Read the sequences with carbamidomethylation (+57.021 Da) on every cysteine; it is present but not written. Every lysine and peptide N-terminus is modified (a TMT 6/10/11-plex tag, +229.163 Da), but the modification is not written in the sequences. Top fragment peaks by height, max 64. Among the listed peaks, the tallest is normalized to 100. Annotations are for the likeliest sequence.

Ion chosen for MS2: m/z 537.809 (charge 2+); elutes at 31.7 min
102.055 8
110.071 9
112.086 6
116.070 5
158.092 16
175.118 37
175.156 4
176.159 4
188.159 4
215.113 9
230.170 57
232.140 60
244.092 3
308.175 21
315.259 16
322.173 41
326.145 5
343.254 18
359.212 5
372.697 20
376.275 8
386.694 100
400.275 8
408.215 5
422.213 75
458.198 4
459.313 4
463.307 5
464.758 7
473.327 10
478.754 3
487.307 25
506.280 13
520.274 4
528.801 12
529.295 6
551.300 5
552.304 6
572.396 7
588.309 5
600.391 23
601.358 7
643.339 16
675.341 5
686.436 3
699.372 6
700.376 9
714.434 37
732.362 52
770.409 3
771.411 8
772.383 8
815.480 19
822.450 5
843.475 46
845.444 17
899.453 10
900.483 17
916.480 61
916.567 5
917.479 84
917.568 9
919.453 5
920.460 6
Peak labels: {"Imm-E": 102.055, "Imm-R-NH3": 112.086, "y1-NH3": 158.092, "y1": 175.118, "y2-NH3": 215.113, "tag ion": 230.170, "y2": 232.140, "a1": 315.259, "b1": 343.254, "b2": 400.275, "y4-NH3": 458.198, "a3": 459.313, "b3": 487.307, "precursor-H2O^2": 528.801, "precursor-NH3^2": 529.295, "a4": 572.396, "y5": 588.309, "b4": 600.391, "y6": 675.341, "a5": 686.436, "b5": 714.434, "y7": 732.362, "a6": 815.480, "b6": 843.475}
Proposed sequence: IGSLNEGR (99%)
Modified residues: only the fixed ones
Matched intensity: 43%
Cleavages seen: 7 of 7
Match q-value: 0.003
Species: Felis catus
Measured neutral mass: 1073.603 Da
Cleavage: one end was not made by the enzyme
Order not fixed by the main ion series: none

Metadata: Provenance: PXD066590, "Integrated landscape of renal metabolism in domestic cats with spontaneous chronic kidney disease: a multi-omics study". The sample was taken from Felis catus. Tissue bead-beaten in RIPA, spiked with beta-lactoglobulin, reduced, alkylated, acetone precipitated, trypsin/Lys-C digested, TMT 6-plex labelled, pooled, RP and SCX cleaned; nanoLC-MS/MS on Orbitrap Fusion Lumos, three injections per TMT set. Sample details: material: kidney cortex. Protease: trypsin. Instrument for these spectra: Orbitrap Fusion Lumos.